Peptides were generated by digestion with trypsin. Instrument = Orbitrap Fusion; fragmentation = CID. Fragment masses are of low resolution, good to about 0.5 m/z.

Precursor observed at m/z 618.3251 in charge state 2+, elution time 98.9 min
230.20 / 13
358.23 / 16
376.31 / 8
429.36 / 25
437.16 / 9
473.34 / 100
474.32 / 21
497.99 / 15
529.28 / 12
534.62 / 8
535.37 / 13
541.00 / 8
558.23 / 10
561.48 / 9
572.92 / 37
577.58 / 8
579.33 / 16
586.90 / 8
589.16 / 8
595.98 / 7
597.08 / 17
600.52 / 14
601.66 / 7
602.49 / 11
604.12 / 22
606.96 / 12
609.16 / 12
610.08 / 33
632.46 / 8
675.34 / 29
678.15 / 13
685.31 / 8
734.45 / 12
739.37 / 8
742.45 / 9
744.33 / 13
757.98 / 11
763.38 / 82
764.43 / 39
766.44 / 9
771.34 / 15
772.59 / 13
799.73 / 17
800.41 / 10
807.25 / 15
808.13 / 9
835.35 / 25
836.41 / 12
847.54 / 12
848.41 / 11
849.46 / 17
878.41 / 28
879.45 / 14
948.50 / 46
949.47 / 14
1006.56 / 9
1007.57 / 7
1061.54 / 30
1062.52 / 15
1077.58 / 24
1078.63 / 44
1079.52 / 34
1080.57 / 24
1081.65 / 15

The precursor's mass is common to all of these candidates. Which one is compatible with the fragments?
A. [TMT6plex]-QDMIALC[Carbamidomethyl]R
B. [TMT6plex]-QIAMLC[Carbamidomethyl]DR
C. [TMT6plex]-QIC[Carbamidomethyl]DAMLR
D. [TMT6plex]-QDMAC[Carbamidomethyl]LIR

D - [TMT6plex]-QDMAC[Carbamidomethyl]LIR. Series b and y, matched ions: 7 for A, 3 for B, 4 for C and 11 for D.

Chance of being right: 99%
Ions assigned: b1 = 358.23, b2 = 473.34, b2 isotope = 474.32, y5 = 632.46, b4 = 675.34, y6 = 763.38, y6 isotope = 764.43, b5 = 835.35, b5 isotope = 836.41, y7 = 878.41, y7 isotope = 879.45, b6 = 948.50, b6 isotope = 949.47, b7 = 1061.54, b7 isotope = 1062.52